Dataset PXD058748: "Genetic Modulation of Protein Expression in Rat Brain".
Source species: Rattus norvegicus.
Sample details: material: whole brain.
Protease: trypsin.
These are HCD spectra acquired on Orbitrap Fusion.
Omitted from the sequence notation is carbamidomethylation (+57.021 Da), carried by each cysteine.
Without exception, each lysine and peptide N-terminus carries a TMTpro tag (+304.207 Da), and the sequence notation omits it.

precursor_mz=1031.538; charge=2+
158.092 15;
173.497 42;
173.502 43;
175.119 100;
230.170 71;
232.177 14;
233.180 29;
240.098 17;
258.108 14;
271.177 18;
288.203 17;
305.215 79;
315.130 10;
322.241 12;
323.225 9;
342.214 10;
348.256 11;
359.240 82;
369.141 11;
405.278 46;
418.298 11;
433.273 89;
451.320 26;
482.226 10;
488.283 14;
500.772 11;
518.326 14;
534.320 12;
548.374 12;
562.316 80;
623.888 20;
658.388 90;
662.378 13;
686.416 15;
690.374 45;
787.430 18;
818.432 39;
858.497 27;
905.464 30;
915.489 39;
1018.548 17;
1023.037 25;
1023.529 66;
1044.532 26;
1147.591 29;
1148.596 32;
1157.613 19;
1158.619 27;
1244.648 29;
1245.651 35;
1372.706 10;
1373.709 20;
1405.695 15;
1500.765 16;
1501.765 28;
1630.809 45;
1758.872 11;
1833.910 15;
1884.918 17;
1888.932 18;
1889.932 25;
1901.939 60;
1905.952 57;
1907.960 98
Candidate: QEQQSLEQEGLEALR, 0.99
Calculated mass: 2061.0663 Da
Backbone bonds with an ion: 13 of 14
From protein: Secernin-2 (Scrn2, Q6AYR8)
Location: 379-393
Neutral mass: 2061.061 Da
Explained peaks:
158.092 15 "y1-NH3+";
173.497 42 "unknown";
173.502 43 "unknown";
175.119 100 "y1+";
230.170 71 "unknown";
232.177 14 "unknown";
233.180 29 "unknown";
240.098 17 "EQ-H2O internal";
258.108 14 "EQ internal";
271.177 18 "y2-NH3+";
288.203 17 "y2+";
305.215 79 "tag ion";
315.130 10 "QEG internal";
322.241 12 "unknown";
323.225 9 "unknown";
342.214 10 "y3-NH3+";
348.256 11 "unknown";
359.240 82 "y3+";
369.141 11 "unknown";
405.278 46 "a1+";
418.298 11 "unknown";
433.273 89 "b1+";
451.320 26 "unknown";
482.226 10 "unknown";
488.283 14 "y4+";
500.772 11 "unknown";
518.326 14 "unknown";
534.320 12 "a2+";
548.374 12 "unknown";
562.316 80 "b2+";
623.888 20 "unknown";
658.388 90 "y6+";
662.378 13 "a3+";
686.416 15 "unknown";
690.374 45 "b3+";
787.430 18 "y7+";
818.432 39 "b4+";
858.497 27 "unknown";
905.464 30 "b5+";
915.489 39 "y8+";
1018.548 17 "b6+";
1023.037 25 "unknown";
1023.529 66 "unknown";
1044.532 26 "y9+";
1147.591 29 "b7+";
1148.596 32 "b7+ M+1";
1157.613 19 "y10+";
1158.619 27 "unknown";
1244.648 29 "y11+";
1245.651 35 "y11+ M+1";
1372.706 10 "y12+";
1373.709 20 "unknown";
1405.695 15 "unknown";
1500.765 16 "y13+";
1501.765 28 "y13+ M+1";
1630.809 45 "unknown";
1758.872 11 "unknown";
1833.910 15 "unknown";
1884.918 17 "unknown";
1888.932 18 "unknown";
1889.932 25 "unknown";
1901.939 60 "unknown";
1905.952 57 "unknown";
1907.960 98 "unknown"